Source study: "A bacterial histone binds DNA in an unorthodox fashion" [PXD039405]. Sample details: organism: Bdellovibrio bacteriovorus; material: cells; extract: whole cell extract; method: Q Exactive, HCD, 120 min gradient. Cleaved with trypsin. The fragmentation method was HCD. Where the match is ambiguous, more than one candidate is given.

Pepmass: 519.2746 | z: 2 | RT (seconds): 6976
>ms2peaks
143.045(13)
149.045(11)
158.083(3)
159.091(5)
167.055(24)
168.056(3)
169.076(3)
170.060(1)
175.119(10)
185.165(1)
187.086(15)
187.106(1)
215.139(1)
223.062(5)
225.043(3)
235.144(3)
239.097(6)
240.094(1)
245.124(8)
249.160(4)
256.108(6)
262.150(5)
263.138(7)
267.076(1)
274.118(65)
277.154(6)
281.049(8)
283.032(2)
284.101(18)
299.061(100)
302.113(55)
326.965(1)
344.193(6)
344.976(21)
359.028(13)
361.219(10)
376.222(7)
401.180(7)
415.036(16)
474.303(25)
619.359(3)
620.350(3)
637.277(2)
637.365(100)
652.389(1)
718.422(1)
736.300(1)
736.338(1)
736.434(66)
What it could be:
1. DWVYIVSR, 99%
Modified residues: none
Chemical formula: C49H72N12O13
Calculated mass: 1036.5342 Da
Mass error: +0.4 ppm
Share of listed intensity explained: 61%
Bonds covered: 6 of 7
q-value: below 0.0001
From protein: Carbamoyl phosphate synthase small chain (carA, Q6MPJ7)
Position in protein: 151-158
Taxon: Bdellovibrio bacteriovorus
Annotation: 159.091 Imm-W; 175.119 y1+; 187.106 internal VS; 235.144 internal VY-CO; 245.124 y2-NH3+; 249.160 internal YI-CO; 262.150 y2+; 263.138 internal VY; 274.118 a2+; 277.154 internal YI; 284.101 b2-H2O+; 302.113 b2+; 344.193 y3-NH3+; 361.219 y3+; 376.222 internal VYI; 401.180 b3+; 474.303 y4+; 619.359 y5-H2O+; 637.365 y5+; 718.422 y6-H2O+; 736.434 y6+